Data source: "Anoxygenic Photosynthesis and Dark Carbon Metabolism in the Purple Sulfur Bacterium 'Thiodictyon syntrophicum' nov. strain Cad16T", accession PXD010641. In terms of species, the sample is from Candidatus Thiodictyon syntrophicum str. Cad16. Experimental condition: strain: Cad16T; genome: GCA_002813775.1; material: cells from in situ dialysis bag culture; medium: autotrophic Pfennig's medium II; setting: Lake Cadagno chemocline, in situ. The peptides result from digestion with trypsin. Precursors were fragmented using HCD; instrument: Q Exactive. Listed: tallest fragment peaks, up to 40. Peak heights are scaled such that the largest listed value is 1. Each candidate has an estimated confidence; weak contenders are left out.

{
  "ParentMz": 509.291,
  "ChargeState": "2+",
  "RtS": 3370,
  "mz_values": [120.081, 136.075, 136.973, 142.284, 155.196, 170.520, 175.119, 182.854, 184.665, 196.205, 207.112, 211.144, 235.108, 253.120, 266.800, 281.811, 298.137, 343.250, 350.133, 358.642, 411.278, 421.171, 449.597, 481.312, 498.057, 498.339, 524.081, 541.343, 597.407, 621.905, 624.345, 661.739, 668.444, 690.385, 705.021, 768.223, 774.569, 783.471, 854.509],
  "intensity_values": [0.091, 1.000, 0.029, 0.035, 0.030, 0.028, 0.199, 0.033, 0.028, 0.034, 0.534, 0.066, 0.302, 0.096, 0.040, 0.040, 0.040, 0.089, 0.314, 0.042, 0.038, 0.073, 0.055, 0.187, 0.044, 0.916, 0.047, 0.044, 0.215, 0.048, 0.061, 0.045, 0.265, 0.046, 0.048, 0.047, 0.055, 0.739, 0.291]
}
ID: YADAVPLLR
Reliability: 0.99
Mods: none | Formula: C47H76N12O13 | Calculated monoisotopic mass: 1016.5655 Da | Explained intensity: 81% | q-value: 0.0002 | Residues whose order the peaks leave open: P6-L8
Assignments:
ion	m/z
imm(Y)	136.08
y4	498.34
y7	783.47
a2	207.11
b3	350.13
b2	235.11
y8	854.51
y6	668.44
y5	597.41
y1	175.12
y4-NH3	481.31
b4	421.17
PL internal	211.14